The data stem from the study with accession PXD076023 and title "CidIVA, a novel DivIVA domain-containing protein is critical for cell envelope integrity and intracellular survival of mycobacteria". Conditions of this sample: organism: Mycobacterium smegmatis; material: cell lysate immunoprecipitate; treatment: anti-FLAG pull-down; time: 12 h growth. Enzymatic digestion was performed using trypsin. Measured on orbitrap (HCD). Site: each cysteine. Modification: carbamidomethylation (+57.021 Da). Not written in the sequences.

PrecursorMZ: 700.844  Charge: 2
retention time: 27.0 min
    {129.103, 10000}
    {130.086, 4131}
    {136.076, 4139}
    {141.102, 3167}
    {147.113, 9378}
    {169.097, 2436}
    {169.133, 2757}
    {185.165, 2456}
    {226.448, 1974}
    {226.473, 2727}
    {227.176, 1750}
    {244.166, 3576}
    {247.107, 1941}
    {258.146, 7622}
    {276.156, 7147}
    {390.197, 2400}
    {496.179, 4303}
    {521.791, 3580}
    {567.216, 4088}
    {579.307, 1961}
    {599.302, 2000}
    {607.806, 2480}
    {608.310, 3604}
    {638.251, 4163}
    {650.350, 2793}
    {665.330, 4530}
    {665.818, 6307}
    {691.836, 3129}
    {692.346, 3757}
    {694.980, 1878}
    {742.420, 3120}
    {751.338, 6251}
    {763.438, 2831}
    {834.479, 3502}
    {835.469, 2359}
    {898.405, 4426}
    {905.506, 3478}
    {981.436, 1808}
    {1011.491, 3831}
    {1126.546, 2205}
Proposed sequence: AN(deam)GDHAAIFLNEK, probability 0.98
Elemental formula: C61H93N17O21; Calculated mass: 1399.6732 Da; Intensity explained: 68%; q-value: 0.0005; Precursor neutral mass: 1399.673 Da; Stretches of unproven order: none
Peak assignments:
* 129.10 = y1-H2O
* 130.09 = y1-NH3
* 147.11 = y1
* 258.15 = y2-H2O
* 276.16 = y2
* 390.20 = y3
* 496.18 = b5
* 521.79 = y9++
* 567.22 = b6
* 579.31 = y10++
* 599.30 = y11-NH3++
* 607.81 = y11++
* 608.31 = y11++ iso1
* 638.25 = b7
* 650.35 = y5
* 665.33 = y12++
* 691.84 = p-H2O++
* 751.34 = b8
* 763.44 = y6
* 834.48 = y7
* 898.41 = b9
* 905.51 = y8
* 1011.49 = b10